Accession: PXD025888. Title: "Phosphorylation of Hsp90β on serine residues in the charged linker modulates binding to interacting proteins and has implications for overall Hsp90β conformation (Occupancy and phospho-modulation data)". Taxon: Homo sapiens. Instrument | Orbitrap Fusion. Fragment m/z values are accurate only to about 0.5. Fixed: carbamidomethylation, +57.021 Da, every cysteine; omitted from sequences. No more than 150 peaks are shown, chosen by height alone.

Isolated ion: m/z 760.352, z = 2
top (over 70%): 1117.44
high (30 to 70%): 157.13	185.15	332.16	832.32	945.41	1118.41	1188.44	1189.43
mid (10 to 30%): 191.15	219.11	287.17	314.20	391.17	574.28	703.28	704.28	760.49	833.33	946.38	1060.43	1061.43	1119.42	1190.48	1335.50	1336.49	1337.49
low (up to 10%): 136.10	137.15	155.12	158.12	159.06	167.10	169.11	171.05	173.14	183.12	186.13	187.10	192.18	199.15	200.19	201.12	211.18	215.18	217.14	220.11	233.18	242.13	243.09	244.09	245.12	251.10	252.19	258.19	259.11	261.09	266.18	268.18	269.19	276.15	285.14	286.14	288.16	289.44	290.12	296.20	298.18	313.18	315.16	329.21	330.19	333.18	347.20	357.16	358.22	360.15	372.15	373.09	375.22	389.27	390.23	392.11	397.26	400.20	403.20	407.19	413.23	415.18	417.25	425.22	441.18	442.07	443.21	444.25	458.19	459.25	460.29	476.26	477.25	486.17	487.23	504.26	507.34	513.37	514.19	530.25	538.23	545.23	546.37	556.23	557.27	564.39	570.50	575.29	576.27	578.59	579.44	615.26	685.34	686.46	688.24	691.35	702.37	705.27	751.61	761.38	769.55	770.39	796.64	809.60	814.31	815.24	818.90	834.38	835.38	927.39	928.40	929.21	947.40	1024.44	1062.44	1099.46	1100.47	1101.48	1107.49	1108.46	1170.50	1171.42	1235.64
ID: ALFAGDIEEMEER[+10.0083]
How sure: 99%
PTMs: a heavy SILAC label on R13
Molecular formula: C58[13C]6H100N12[15N]4O24S
Calculated monoisotopic mass: 1518.6900 Da
Bond coverage: 8 of 12
From protein: Zinc phosphodiesterase ELAC protein 2 (ELAC2, Q9BQ52)
Location: 769-781
Measured neutral mass: 1518.689 Da
Peaks accounted for: y3 = 443.21 | y4 = 574.28 | y5 = 703.28 | y6 = 832.32 | y7 = 945.41 | y8 = 1060.43 | y9 = 1117.44 | y10 = 1188.44 | b3 = 332.16 | b4 = 403.20 | y3-H2O = 425.22 | y4-H2O = 556.23 | y6-H2O = 814.31 | y7-H2O = 927.39 | y9-H2O = 1099.46 | y10-H2O = 1170.50 | a2 = 157.13 | a4 = 375.22 | y1 or b2 = 185.15 | b3-H2O or y2 = 314.20 | y11 or b12 = 1335.50 | y5 isotope = 704.28 | y6 isotope = 833.33 | y8 isotope = 1061.43 | y9 isotope = 1118.41 | y10 isotope = 1189.43